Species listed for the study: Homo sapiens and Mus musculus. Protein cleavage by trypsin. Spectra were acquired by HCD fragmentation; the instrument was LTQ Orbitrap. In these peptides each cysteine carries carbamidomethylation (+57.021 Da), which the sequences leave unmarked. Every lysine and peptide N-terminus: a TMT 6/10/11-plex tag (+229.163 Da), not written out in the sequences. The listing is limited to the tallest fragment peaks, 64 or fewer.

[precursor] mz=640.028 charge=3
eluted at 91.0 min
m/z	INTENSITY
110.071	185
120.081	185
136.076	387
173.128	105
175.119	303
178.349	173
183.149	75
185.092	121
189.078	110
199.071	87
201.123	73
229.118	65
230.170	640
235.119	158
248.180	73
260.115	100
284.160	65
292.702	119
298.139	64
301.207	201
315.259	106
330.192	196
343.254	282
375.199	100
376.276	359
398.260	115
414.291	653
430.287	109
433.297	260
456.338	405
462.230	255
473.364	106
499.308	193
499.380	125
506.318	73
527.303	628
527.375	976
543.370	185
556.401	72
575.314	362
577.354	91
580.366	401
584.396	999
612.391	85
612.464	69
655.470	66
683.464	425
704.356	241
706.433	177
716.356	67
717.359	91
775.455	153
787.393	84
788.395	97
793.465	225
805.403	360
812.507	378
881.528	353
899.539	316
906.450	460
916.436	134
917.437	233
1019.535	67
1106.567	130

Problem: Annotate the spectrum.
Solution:
m/z 584.396: b3
m/z 230.170: intact tag
m/z 906.450: y8
m/z 683.464: b4
m/z 456.338: b2
m/z 812.507: b5
m/z 575.314: y5
m/z 805.403: y7
m/z 881.528: b6-18
m/z 899.539: b6
m/z 175.119: y1
m/z 343.254: b1
m/z 462.230: y4
m/z 704.356: y6
m/z 1106.567: y10
m/z 315.259: a1
m/z 375.199: y3
m/z 787.393: y7-18
m/z 556.401: a3
m/z 1019.535: y9
m/z 655.470: a4

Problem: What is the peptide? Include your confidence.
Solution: LLQVESLTTELSAER
How sure: near certain
Next best: nothing close

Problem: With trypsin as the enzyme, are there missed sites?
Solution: Zero missed sites.

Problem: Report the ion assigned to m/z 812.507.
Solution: Ion b5 is the peak at m/z 812.507: the first 5 residues (LLQVE), charge 1+.